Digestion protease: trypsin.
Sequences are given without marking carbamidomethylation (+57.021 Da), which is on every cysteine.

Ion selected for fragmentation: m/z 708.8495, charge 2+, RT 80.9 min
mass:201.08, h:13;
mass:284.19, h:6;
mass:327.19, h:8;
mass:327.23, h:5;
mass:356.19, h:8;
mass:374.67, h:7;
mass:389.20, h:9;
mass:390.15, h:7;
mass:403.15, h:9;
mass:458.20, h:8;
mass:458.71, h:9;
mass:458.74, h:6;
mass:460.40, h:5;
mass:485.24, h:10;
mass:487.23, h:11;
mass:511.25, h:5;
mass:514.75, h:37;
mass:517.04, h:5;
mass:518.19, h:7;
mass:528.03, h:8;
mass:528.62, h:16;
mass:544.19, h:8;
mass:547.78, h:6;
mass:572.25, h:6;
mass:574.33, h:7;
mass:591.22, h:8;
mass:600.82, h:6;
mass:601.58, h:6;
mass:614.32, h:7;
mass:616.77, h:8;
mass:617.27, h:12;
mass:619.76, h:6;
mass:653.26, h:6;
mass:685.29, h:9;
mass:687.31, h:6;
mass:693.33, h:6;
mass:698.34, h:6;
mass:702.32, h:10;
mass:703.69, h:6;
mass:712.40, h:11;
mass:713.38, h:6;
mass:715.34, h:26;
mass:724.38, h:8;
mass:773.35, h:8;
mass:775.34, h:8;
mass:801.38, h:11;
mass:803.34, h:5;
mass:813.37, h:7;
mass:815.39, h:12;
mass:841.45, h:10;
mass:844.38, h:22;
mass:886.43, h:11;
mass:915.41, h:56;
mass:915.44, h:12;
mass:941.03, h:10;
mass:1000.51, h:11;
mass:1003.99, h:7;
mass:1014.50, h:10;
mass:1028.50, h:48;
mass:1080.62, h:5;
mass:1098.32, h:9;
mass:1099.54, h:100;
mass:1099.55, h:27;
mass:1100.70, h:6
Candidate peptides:
1) NVLCEVEAIAVAE | 99%
Elemental formula: C60H101N15O22S
Assignments: y4+ = 389.20, b4+ = 487.23, internal-CEVE = 518.19, b6+ = 715.34, b7+ = 844.38, b8+ = 915.41, a9+ = 1000.51, b9+ = 1028.50, b10+ = 1099.55